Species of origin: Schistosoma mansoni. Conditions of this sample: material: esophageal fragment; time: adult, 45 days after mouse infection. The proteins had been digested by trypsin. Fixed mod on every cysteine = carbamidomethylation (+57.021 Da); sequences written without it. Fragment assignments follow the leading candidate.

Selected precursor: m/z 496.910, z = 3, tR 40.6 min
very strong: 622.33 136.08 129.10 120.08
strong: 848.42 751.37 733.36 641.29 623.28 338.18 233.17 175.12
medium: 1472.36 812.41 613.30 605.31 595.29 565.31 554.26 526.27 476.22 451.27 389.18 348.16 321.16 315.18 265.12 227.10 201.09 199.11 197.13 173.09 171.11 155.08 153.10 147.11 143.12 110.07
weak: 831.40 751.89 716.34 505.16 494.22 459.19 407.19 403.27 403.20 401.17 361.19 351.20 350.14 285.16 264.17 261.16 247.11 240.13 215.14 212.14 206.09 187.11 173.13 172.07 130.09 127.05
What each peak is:
- 175.12: y1+
- 338.18: y2+
- 451.27: y3+
- 565.31: y4+
- 622.33: y5+
- 751.37: y6+
- 848.42: y7+
- 407.19: b3+
- 554.26: b4+
- 641.29: b5+
- 605.31: y5-NH3+
- 733.36: y6-H2O+
- 831.40: y7-NH3+
- 389.18: b3-H2O+
- 623.28: b5-H2O+
- 264.17: a2+
- 526.27: a4+
- 613.30: a5+
- 172.07: internal-GN
- 199.11: internal-PE-CO
- 227.10: internal-PE
- 285.16: internal-GNI
- 350.14: internal-DFS
- 120.08: imm(F)
- 136.08: imm(Y)
Peptide: KYDFSPEGNIYR
Confidence in the match: 99%
Formula: C68H97N17O21; Explained intensity: 64%; Cleavages seen: 9 of 11; From protein: Titin (A0A5K4F423); Position in protein: 1884-1895; Organism: Schistosoma mansoni; Neutral mass: 1487.708 Da